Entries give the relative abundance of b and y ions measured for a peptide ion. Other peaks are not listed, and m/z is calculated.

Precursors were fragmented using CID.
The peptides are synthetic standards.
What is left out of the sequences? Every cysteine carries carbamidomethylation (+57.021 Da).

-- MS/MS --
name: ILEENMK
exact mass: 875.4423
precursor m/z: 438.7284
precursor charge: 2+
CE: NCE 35
mass/charge	INTENSITY [%]	annotation
147.113	1	y1
227.175	28	b2
261.123	1	y4++
278.153	1	y2
325.644	1	y5++
356.218	3	b3
382.186	2	y6++
392.196	2	y3
485.261	1	b4
521.239	6	y4
599.304	1	b5
650.281	100	y5
730.344	1	b6
763.365	14	y6

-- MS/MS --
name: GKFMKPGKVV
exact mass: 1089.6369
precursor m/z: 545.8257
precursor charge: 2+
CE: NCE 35
mass/charge	INTENSITY [%]	annotation
186.124	10	b2
217.155	4	y2
250.166	1	y5++
314.213	1	y6++
333.192	20	b3
345.194	16	b6++
345.250	16	y3
402.271	3	y4
437.752	10	b8++
453.267	12	y8++
464.233	16	b4
487.286	100	b9++
499.324	28	y5
517.315	29	y9++
592.328	18	b5
627.419	13	y6
689.380	5	b6
746.402	1	b7
758.459	23	y7
874.497	10	b8
905.528	41	y8
973.565	1	b9

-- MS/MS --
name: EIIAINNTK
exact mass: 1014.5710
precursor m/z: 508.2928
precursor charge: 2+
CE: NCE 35
mass/charge	INTENSITY [%]	annotation
147.113	1	y1
243.134	11	b2
248.160	1	y2
295.169	1	y5++
330.687	1	y6++
356.218	6	b3
362.203	4	y3
387.229	25	y7++
427.255	7	b4
443.771	1	y8++
476.246	100	y4
540.339	5	b5
589.330	39	y5
654.382	1	b6
660.367	45	y6
768.425	1	b7
773.452	27	y7
869.473	1	b8
886.536	1	y8

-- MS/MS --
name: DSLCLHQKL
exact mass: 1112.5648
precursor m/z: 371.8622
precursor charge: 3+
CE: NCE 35
mass/charge	INTENSITY [%]	annotation
132.102	45	y1
203.066	7	b2
260.197	7	y2
263.161	3	y4++
319.703	11	y5++
363.666	100	b6++
388.255	2	y3
399.718	35	y6++
427.695	2	b7++
456.260	39	y7++
476.181	2	b4
491.742	12	b8++
499.776	18	y8++
525.314	1	y4
589.265	1	b5
638.398	1	y5
726.324	1	b6
798.429	1	y6

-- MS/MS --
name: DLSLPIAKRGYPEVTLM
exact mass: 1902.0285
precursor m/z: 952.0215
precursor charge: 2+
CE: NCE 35
mass/charge	INTENSITY [%]	annotation
316.150	9	b3
364.190	2	y3
429.234	2	b4
463.258	2	y4
526.287	3	b5
526.317	3	b10++
533.273	1	y9++
592.301	1	y5
597.321	4	y10++
639.371	3	b6
656.375	4	b12++
689.354	30	y6
689.382	30	y12++
710.408	3	b7
720.896	8	b13++
737.908	50	y13++
770.430	16	b14++
794.450	18	y14++
820.954	15	b15++
837.966	26	y15++
852.417	4	y7
877.496	30	b16++
894.508	100	y16++
909.439	4	y8
994.604	10	b9
1051.626	5	b10
1065.540	18	y9
1193.635	16	y10
1214.689	69	b11
1264.672	17	y11
1311.742	5	b12
1377.756	5	y12
1440.785	6	b13
1474.809	54	y13
1539.853	6	b14
1587.893	1	y14
1640.901	1	b15
1674.925	1	y15

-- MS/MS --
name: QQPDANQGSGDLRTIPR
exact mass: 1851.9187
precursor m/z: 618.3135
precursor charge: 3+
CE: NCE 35
mass/charge	INTENSITY [%]	annotation
243.655	1	y4++
257.124	4	b2
272.172	1	y2
321.706	1	y5++
354.177	1	b3
378.248	19	y6++
385.256	1	y3
435.761	1	y7++
464.272	3	y8++
469.204	1	b4
486.303	1	y4
507.788	1	y9++
536.299	10	y10++
540.241	1	b5
600.328	14	y11++
642.405	1	y5
654.284	1	b6
657.350	18	y12++
684.319	1	b13++
692.868	10	y13++
750.382	3	y14++
755.489	1	y6
782.343	1	b7
798.908	100	y15++
839.911	1	b16++
862.937	1	y16++
983.418	1	b10
1014.569	1	y9
1071.591	1	y10
1098.445	1	b11

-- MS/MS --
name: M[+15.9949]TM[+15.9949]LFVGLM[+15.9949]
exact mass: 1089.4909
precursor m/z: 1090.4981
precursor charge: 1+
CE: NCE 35
mass/charge	INTENSITY [%]	annotation
336.159	2	y3
396.126	5	b3
435.227	14	y4
509.210	10	b4
582.296	19	y5
656.278	35	b5
695.380	11	y6
755.347	79	b6
812.368	17	b7
842.415	8	y7
925.452	100	b8
943.463	1	y8

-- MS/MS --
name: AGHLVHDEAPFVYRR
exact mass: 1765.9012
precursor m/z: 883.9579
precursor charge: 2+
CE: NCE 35
mass/charge	INTENSITY [%]	annotation
266.125	9	b3
331.220	1	y2
379.209	23	b4
454.759	2	y7++
478.277	41	b5
494.283	2	y3
514.251	1	b10++
519.280	4	y8++
576.793	2	y9++
593.352	3	y4
615.336	16	b6
637.320	2	b12++
645.323	6	y10++
694.857	12	y11++
718.852	1	b13++
730.363	96	b7
740.420	2	y5
751.399	11	y12++
796.902	11	b14++
819.929	18	y13++
837.473	11	y6
848.439	9	y14++
859.406	29	b8
908.510	32	y7
930.443	18	b9
1027.496	1	b10
1037.553	100	y8
1152.580	11	y9
1174.564	4	b11
1273.632	14	b12
1289.639	8	y10
1388.707	3	y11
1436.696	3	b13
1501.791	1	y12
1592.797	31	b14

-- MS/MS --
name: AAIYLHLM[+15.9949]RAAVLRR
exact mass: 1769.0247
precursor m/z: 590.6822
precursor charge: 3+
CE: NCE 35
mass/charge	INTENSITY [%]	annotation
175.119	39	y1
256.166	15	b3
272.190	46	y4++
307.708	2	y5++
331.220	7	y2
335.190	1	b6++
343.227	6	y6++
419.229	25	b4
421.278	23	y7++
444.304	16	y3
465.249	11	b8++
494.795	21	y8++
532.313	24	b5
543.300	100	b9++
543.373	100	y4
551.337	22	y9++
578.818	63	b10++
614.337	21	b11++
614.410	21	y5
619.867	50	y10++
663.871	17	b12++
669.372	14	b6
676.409	44	y11++
685.447	13	y6
720.413	9	b13++
757.940	74	y12++
782.456	33	b7
798.464	83	b14++
814.482	26	y13++
841.548	7	y7
850.001	6	y14++
929.491	4	b8
988.583	3	y8
1085.592	1	b9
1101.667	1	y9
1156.630	1	b10
1326.735	1	b12
1439.819	1	b13

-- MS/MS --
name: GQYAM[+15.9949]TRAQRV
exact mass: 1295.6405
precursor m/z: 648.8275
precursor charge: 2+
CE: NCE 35
mass/charge	INTENSITY [%]	annotation
186.087	1	b2
274.187	1	y2
315.196	1	y5++
349.151	3	b3
365.720	1	y6++
402.246	2	y3
420.188	1	b4
439.237	1	y7++
448.208	1	b8++
473.283	5	y4
474.756	2	y8++
556.287	2	y9++
567.223	100	b5
590.288	16	b10++
620.317	1	y10++
629.384	1	y5
668.271	1	b6
730.432	1	y6
824.372	2	b7
877.467	1	y7
895.409	1	b8
1023.468	1	b9
1111.568	1	y9

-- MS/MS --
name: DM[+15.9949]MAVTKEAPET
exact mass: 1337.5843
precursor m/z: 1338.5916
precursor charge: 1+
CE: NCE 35
mass/charge	INTENSITY [%]	annotation
394.110	2	b3
417.198	1	y4
465.147	6	b4
546.241	2	y5
564.216	12	b5
665.263	11	b6
674.336	8	y6
775.383	18	y7
793.358	5	b7
874.452	4	y8
922.401	30	b8
945.489	3	y9
993.438	100	b9
1076.529	3	y10
1090.491	1	b10
1219.533	17	b11
1223.565	34	y11

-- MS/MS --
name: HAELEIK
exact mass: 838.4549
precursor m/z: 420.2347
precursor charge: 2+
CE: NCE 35
mass/charge	INTENSITY [%]	annotation
147.113	11	y1
209.103	14	b2
226.119	1	b4++
260.197	66	y2
290.640	1	b5++
338.146	5	b3
347.182	1	b6++
351.705	1	y6++
389.239	1	y3
451.230	6	b4
502.324	6	y4
580.273	100	b5
631.366	17	y5
693.357	20	b6
702.403	23	y6